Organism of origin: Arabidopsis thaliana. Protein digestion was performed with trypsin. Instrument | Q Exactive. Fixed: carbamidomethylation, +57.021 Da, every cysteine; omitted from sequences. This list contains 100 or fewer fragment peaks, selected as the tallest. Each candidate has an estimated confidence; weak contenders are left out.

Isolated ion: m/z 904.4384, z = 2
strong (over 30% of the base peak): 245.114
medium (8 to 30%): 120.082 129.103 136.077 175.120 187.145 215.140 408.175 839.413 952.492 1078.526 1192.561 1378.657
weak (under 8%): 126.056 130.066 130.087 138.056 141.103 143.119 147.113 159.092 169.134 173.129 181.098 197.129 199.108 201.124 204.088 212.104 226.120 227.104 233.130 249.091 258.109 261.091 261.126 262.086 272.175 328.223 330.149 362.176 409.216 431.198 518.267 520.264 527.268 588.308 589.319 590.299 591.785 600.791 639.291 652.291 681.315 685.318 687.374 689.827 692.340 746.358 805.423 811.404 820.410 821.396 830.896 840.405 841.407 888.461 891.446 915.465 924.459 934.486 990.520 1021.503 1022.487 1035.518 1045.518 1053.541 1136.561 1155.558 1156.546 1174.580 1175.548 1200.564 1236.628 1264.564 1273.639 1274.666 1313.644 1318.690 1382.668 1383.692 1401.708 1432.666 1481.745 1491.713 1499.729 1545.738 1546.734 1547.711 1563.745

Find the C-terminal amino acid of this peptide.
Glutamate (E).

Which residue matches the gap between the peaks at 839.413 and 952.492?
The difference is 113.079, which corresponds to leucine or isoleucine (L/I), residue mass 113.084.

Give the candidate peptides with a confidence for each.
FPQHESLITM(ox)LSYPE (near certain)

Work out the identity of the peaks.
Imm-F 120.082; Imm-Y 136.077; internal SL-CO 173.129; internal IT-CO 187.145; internal IT-H2O 197.129; internal SL 201.124; internal IT 215.140; internal PQ 226.120; y2-H2O 227.104; internal M(ox)L-CO 233.130; y2 245.114; internal TM(ox) 249.091; internal M(ox)L 261.126; internal LIT 328.223; internal ITM(ox) 362.176; y3 408.175; b9-H2O^2 518.267; b9^2 527.268; b10-H2O^2 591.785; b10^2 600.791; b5 639.291; b12-NH3^2 692.340; a7 811.404; b7-H2O 821.396; b14^2 830.896; b7 839.413; b8-H2O 934.486; b8 952.492; b9-H2O 1035.518; b9 1053.541; b10 1200.564; b11 1313.644; b12-H2O 1382.668; y13-CH4SO 1499.729; b13-H2O 1545.738; b13-NH3 1546.734; b13 1563.745

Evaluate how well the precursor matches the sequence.
Theory gives m/z 904.4322; the error is then +6.9 ppm.

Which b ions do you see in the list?
b5, b7, b8, b9, b10, b11, b13 and b14.

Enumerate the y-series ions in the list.
y2 and y3.

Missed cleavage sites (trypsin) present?
No.